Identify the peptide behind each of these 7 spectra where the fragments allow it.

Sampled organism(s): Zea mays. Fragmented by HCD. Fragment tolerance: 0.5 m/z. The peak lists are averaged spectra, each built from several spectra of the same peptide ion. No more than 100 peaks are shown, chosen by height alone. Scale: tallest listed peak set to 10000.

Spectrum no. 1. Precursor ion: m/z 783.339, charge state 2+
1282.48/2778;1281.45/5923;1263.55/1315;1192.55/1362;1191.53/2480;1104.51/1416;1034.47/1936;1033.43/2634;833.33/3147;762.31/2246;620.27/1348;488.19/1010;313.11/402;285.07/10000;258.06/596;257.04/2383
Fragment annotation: 620.27 [y6+], 1281.45 [y12+], 285.07 [b2+ +FH], 1033.43 [b9+], 1263.55 [y12-H2O+], 257.04 [a2+], 1034.47 [b9+ iso1], 1282.48 [y12+ iso1]
Sequence: FHSDESNESTDGLK (confidence 60%) / something unlisted (confidence 40%)

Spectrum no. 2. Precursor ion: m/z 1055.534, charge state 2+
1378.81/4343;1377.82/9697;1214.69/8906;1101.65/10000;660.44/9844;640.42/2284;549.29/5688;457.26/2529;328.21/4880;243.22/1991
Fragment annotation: 660.44 [y5+], 1101.65 [y9+], 1214.69 [y10+ +I], 1377.82 [y11+ +Y], 1378.81 [y11+ iso1]
Sequence: IAYENAAYIENVVNNVWK (confidence 60%) / something unlisted (confidence 40%)

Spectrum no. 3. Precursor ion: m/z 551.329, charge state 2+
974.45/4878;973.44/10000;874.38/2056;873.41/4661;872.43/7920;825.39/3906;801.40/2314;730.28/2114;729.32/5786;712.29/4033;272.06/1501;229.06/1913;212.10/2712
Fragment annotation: 801.40 [y7+], 872.43 [y8+ +A], 973.44 [y9+ +T], 729.32 [b7+], 212.10 [b2-H2O+], 712.29 [b7-NH3+], 825.39 [b8-NH3+], 730.28 [b7+ iso1], 873.41 [y8+ iso1], 974.45 [y9+ iso1]
Sequence: KTAEAIDILK (confidence 90%)
PTMs: none
Cleavages seen: 4 of 9
Source protein: Phenylalanine/tyrosine ammonia-lyase (PAL1, Q8VXG7)

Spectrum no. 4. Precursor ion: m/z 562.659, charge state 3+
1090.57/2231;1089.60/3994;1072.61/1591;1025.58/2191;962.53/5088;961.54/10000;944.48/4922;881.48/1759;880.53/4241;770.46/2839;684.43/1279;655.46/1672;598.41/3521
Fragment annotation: no ion series assigned
Sequence: no peptide assigned

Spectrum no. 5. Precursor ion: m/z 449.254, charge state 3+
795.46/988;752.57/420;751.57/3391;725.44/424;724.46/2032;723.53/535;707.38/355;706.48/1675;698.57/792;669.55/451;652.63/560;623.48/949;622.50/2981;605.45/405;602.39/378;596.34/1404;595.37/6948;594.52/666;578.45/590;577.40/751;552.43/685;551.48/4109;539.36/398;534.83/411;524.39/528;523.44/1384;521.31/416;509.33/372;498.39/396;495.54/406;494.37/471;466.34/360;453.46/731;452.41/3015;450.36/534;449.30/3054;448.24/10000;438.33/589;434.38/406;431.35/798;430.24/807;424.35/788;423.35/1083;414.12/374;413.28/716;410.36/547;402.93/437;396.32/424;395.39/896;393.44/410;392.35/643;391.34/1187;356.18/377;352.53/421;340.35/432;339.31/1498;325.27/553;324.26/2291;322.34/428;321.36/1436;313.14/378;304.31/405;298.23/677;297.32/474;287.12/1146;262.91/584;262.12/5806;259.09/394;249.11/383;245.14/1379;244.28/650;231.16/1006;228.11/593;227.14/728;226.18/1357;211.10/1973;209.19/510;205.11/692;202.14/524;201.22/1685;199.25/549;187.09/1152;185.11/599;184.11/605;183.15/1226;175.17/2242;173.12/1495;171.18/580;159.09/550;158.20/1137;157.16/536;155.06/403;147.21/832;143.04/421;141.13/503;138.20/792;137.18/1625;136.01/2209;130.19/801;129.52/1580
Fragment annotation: 175.17 [y1+ +R], 262.12 [y2+ +S], 391.34 [y3+ +E], 595.37 [y5+ +FG], 298.23 [y5++], 724.46 [y6+ +E], 795.46 [y7+ +A], 226.18 [b2+ +KP], 339.31 [b3+ +L], 452.41 [b4+ +L], 551.48 [b5+ +V], 622.50 [b6+ +A], 751.57 [b7+ +E], 157.16 [y1-H2O+], 158.20 [y1-NH3+], 245.14 [y2-NH3+], 430.24 [y4-H2O+], 209.19 [b2-NH3+], 434.38 [b4-H2O+], 523.44 [a5+], 453.46 [b4+ iso1], 552.43 [b5+ iso1], 596.34 [y5+ iso1], 623.48 [b6+ iso1], 725.44 [y6+ iso1], 752.57 [b7+ iso1]
Sequence: KPLLVAEFGESR (confidence 99%)
PTMs: none
Cleavages seen: 9 of 11

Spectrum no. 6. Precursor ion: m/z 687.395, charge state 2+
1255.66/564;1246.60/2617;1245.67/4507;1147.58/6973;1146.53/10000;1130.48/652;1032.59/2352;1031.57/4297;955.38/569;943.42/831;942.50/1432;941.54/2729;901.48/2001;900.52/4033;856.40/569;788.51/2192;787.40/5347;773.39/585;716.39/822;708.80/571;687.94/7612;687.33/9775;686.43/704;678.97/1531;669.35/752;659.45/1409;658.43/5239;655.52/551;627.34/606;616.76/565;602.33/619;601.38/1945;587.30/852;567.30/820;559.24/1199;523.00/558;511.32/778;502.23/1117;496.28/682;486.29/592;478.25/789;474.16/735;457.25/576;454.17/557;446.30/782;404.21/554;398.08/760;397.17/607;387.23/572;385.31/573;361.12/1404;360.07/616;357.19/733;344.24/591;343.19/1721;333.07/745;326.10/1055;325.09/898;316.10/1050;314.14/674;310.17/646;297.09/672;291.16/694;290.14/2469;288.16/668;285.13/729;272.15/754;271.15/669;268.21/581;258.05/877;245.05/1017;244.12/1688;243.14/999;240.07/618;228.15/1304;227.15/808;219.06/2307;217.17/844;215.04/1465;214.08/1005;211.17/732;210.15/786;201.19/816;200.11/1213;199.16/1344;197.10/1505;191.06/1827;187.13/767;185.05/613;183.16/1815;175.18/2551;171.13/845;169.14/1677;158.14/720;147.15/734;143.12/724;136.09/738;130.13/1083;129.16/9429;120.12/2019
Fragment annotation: 175.18 [y1+ +R], 288.16 [y2+ +L], 502.23 [y4+ +TI], 601.38 [y5+ +V], 658.43 [y6+ +G], 787.40 [y7+ +E], 900.52 [y8+ +L], 1031.57 [y9+ +M], 1146.53 [y10+ +D], 1245.67 [y11+ +V], 228.15 [b2+ +KV], 343.19 [b3+ +D], 474.16 [b4+ +M], 587.30 [b5+ +L], 716.39 [b6+ +E], 773.39 [b7+ +G], 158.14 [y1-NH3+], 271.15 [y2-NH3+], 210.15 [b2-H2O+], 325.09 [b3-H2O+], 326.10 [b3-NH3+], 457.25 [b4-NH3+], 955.38 [b9-H2O+], 446.30 [a4+], 559.24 [a5+], 602.33 [y5+ iso1], 659.45 [y6+ iso1], 788.51 [y7+ iso1], 901.48 [y8+ iso1], 1032.59 [y9+ iso1], 1147.58 [y10+ iso1], 1246.60 [y11+ iso1]
Sequence: KVDMLEGVTILR (confidence 99%)
PTMs: none
Cleavages seen: 10 of 11

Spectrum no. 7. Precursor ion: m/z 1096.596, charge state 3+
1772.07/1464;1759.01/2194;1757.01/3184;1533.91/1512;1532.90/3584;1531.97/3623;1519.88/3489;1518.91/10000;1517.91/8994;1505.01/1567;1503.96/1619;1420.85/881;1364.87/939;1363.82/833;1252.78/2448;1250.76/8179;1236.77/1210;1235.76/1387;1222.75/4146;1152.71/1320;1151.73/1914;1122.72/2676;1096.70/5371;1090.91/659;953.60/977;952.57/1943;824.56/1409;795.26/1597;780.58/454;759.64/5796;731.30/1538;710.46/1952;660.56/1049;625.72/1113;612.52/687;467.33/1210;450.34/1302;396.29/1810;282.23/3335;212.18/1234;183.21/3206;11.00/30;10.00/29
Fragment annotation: 710.46 [y6+], 952.57 [y8+ +EL], 1122.72 [y10+ +VA], 1235.76 [y11+ +L], 1363.82 [y13+ +GA], 1420.85 [y14+ +G], 1517.91 [y15+ +P], 759.64 [y15++], 795.26 [y16++ +A], 1757.01 [y18+ +PA], 1151.73 [b13+], 1250.76 [b14+ +V], 731.30 [b16++ +PL], 1531.97 [b17+ +A], 1222.75 [a14+], 1503.96 [a17+], 1090.91 [parent-H2O+++], 953.60 [y8+ iso1], 1152.71 [b13+ iso1], 1236.77 [y11+ iso1], 1518.91 [y15+ iso1], 1532.90 [b17+ iso1]
Sequence: GGLVLRPAGSGEGVPLAPAAPGGALVAELSYDVAR (confidence 90%)
PTMs: none
Cleavages seen: 12 of 34